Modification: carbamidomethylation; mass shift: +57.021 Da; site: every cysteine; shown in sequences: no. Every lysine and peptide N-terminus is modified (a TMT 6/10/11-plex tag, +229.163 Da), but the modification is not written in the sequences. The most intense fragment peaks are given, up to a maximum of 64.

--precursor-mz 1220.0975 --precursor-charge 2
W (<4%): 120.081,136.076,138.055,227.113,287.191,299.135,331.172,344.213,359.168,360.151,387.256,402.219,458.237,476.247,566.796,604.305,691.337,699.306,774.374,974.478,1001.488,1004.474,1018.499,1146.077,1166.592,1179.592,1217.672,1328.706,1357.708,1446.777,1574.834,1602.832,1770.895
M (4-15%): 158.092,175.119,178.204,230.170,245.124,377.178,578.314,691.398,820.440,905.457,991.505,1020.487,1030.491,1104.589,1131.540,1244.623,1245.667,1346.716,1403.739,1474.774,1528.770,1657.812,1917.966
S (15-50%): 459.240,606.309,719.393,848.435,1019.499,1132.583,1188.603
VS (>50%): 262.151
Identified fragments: y1 +R 175.119, y2 +S 262.151, b1 +G 287.191, b2 +G 344.213, b3 +D 459.240, b4 +F 606.309, b5 +L 719.393, b6 +E 848.435, b7 +G 905.457, b8 +N 1019.499, b9 +I 1132.583, b10 +I 1245.667, b11 +T 1346.716, b12 +G 1403.739, b13 +A 1474.774, b14 +Q 1602.832, y1-17 158.092, y2-17 245.124, y3-17 359.168, y4-17 458.237, b8-18 1001.488, b11-18 1328.706, a4 578.314, a5 691.398, a6 820.440, a8 991.505, a9 1104.589, a10 1217.672, a13 1446.777, a14 1574.834, F immonium 120.081, cleaved tag 230.170
Best candidate: GGDFLEGNIITGAQM[Oxidation]SQVNSR, very likely, 90%
Theoretical neutral mass: 2438.2063 Da
Intensity explained: 74%
Cleavages seen: 16 of 20
Precursor neutral mass: 2438.180 Da
Order not fixed by the main ion series: M15-N19

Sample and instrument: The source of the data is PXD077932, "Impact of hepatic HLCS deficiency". The sample material stems from Mus musculus. Protease: trypsin. Fragmentation by HCD; spectra measured on Orbitrap Fusion Lumos.